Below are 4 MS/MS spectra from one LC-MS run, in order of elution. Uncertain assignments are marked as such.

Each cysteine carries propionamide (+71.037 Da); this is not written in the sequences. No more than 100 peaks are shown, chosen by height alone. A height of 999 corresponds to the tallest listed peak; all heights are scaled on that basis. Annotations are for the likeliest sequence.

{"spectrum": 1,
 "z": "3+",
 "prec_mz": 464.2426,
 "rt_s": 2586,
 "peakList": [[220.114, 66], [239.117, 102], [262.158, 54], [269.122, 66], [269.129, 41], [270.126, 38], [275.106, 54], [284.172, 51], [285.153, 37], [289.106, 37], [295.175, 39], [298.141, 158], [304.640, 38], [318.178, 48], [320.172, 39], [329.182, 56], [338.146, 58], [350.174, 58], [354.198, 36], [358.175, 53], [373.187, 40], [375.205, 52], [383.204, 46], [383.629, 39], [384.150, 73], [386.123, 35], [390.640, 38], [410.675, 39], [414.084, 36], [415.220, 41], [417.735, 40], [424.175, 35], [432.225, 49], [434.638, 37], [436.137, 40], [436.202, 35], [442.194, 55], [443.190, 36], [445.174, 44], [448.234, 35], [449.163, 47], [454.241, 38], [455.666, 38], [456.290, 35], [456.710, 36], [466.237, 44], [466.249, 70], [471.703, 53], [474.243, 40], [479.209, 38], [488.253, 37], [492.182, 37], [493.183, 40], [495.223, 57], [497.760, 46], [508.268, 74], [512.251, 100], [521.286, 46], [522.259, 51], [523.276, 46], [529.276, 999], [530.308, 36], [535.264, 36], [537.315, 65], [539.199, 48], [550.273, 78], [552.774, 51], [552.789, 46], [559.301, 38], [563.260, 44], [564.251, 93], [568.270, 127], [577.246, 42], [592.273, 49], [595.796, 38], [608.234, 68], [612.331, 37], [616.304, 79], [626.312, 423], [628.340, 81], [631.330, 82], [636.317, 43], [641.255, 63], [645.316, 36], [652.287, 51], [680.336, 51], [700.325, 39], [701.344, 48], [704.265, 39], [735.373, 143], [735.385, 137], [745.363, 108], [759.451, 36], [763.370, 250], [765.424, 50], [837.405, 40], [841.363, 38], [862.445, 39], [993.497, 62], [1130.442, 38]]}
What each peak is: no assignments
Putative peptide: no reliable match

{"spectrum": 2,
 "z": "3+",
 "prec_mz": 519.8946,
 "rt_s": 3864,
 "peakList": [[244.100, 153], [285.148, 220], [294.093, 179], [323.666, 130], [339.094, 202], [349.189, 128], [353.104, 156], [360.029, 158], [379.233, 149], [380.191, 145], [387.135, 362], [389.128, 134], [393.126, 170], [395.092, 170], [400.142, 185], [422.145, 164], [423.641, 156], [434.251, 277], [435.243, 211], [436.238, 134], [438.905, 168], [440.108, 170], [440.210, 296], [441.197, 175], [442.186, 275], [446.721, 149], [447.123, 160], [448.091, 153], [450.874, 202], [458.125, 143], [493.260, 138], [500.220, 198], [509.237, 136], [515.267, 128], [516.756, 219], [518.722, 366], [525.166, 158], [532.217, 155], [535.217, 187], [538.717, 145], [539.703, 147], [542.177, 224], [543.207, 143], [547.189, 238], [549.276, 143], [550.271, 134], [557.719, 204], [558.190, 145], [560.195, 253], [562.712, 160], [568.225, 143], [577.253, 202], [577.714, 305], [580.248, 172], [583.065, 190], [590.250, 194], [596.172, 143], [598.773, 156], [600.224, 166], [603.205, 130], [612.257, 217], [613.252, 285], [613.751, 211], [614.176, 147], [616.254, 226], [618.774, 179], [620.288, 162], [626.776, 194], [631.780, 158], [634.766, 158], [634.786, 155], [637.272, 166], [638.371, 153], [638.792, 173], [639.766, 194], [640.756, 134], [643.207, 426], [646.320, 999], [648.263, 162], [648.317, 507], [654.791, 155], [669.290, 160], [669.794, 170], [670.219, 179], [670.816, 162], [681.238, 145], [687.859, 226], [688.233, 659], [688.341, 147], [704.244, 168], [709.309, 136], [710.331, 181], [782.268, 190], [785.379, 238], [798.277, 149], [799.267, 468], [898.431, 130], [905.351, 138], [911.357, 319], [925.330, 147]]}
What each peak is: no assignments
Putative peptide: not identified

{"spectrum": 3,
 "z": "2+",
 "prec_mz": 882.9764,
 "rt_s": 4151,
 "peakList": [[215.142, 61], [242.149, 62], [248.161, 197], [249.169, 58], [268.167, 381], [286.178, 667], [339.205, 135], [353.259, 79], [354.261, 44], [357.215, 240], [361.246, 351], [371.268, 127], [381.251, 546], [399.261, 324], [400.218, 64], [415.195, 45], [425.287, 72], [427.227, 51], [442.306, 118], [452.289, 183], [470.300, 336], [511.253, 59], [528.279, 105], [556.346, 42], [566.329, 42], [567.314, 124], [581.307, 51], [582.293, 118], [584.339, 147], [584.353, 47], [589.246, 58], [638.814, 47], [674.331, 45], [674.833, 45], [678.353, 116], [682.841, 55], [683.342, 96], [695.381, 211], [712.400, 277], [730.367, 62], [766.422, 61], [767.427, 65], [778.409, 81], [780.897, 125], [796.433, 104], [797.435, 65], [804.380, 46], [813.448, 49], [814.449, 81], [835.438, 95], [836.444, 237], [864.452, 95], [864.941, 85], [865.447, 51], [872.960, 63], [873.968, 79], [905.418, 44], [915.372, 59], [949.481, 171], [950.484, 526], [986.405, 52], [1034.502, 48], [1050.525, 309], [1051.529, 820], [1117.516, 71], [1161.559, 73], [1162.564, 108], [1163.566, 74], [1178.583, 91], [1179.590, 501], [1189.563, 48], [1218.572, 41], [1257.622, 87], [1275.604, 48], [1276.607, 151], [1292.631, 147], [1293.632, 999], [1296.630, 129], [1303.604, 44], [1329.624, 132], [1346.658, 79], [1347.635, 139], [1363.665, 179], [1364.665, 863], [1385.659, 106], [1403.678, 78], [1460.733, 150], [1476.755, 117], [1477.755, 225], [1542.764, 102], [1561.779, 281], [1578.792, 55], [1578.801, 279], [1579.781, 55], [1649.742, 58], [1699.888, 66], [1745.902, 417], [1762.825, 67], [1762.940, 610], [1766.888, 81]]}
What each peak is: no assignments
Putative peptide: unidentified

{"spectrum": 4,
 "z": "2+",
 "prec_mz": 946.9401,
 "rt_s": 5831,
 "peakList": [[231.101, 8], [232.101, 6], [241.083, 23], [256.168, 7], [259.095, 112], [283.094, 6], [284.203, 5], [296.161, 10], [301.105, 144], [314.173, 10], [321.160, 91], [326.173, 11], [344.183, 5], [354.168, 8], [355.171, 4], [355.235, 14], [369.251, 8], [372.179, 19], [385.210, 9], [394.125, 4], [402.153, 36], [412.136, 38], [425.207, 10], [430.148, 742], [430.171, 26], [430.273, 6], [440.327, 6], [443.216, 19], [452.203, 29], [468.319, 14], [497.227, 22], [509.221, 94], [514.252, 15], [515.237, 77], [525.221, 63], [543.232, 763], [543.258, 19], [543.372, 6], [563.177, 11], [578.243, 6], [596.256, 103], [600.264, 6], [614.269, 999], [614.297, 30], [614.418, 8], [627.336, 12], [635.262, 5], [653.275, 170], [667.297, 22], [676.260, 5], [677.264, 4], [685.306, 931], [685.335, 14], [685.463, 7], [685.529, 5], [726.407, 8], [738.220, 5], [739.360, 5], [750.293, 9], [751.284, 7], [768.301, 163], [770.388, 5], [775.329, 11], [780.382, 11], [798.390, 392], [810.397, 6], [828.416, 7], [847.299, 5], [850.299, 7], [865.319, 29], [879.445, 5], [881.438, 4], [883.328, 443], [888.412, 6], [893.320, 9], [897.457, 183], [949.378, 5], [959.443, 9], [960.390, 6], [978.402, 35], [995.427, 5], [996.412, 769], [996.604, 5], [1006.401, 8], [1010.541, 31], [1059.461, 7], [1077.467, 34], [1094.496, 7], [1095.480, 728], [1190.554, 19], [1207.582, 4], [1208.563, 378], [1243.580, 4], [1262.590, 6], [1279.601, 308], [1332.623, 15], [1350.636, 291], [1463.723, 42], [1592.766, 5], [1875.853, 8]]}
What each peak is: no assignments
Putative peptide: unknown

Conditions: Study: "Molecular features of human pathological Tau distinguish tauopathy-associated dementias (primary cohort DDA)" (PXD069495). The sample was sourced from Homo sapiens. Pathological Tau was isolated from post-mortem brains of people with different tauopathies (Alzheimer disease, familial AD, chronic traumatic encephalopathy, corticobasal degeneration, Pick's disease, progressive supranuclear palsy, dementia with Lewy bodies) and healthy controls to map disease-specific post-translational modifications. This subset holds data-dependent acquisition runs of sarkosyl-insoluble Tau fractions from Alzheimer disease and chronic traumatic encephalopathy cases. Recorded for this sample: material: cerebral cortex; clinical group: Alzheimer disease; extract: sarkosyl-insoluble fraction. Proteins were cut into peptides with trypsin. The spectra were recorded on timsTOF Pro.